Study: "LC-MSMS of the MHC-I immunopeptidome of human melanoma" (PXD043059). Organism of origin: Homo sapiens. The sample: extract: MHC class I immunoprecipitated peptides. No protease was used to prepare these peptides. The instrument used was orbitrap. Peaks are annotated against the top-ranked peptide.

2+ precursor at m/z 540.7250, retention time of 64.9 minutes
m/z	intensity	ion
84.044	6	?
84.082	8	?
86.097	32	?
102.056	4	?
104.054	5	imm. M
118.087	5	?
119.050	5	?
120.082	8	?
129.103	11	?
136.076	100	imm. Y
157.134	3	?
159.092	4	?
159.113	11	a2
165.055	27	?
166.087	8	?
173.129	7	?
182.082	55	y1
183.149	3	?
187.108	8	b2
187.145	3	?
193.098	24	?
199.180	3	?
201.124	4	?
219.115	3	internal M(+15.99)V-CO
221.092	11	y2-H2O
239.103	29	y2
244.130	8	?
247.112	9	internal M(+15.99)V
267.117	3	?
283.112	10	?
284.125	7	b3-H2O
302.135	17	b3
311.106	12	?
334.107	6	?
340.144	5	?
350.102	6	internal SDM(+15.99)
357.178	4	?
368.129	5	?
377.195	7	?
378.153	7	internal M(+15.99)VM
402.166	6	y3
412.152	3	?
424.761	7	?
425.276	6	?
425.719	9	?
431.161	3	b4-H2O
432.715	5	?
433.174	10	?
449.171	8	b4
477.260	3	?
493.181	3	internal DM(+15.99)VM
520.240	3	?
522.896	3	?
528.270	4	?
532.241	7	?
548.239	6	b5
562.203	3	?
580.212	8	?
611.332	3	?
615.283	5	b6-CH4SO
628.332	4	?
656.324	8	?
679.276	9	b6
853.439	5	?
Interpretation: VSDM(+15.99)VMYGY [0.80]; alternatively VSDMVM(+15.99)YGY [0.20]
The doubt is over which residue is modified.
Protein's organism: Homo sapiens
Measured neutral mass: 1079.435 Da